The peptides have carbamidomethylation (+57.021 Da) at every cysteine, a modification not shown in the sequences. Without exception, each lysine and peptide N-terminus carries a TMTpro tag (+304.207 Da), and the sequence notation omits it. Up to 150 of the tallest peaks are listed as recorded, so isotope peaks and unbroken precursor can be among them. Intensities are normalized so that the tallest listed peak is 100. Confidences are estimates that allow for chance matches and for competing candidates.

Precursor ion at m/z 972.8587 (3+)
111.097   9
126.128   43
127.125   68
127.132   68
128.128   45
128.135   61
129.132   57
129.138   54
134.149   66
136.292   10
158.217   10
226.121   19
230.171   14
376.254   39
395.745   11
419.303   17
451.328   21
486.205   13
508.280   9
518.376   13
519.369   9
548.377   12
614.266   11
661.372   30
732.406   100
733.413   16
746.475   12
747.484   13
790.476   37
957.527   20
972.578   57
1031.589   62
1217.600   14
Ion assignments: 126.128: tag reporter, 127.125: tag reporter, 127.132: tag reporter, 128.128: tag reporter, 128.135: tag reporter, 129.132: tag reporter, 129.138: tag reporter, 134.149: tag reporter, 226.121: int. PQ, 376.254: b(1), 395.745: y(5)^2, 451.328: y(1), 486.205: int. PQME, 614.266: int. PQMEQ, 661.372: b(4), 732.406: b(5), 733.413: b(5) M+1, 790.476: y(5), 957.527: b(7), 1031.589: y(8), 1217.600: b(9)
Proposed sequence: APGMAPQMEQQSLLVPGSPGGQK
Confidence: 90%
Error: +1.7 ppm; Share of listed intensity explained: 82%; Bonds covered: 8 of 22; Organism: Mus musculus; Observed mass: 2915.554 Da; Residues the ladder does not order: P2-M4, P6-Q7, M8-E9, Q10-V15, P16-S18, P19-Q22

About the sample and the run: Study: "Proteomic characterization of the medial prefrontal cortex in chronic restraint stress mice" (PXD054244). This one is from Mus musculus. The sample: material: medial prefrontal cortex. Digestion: trypsin. Which instrument? Orbitrap Fusion Lumos.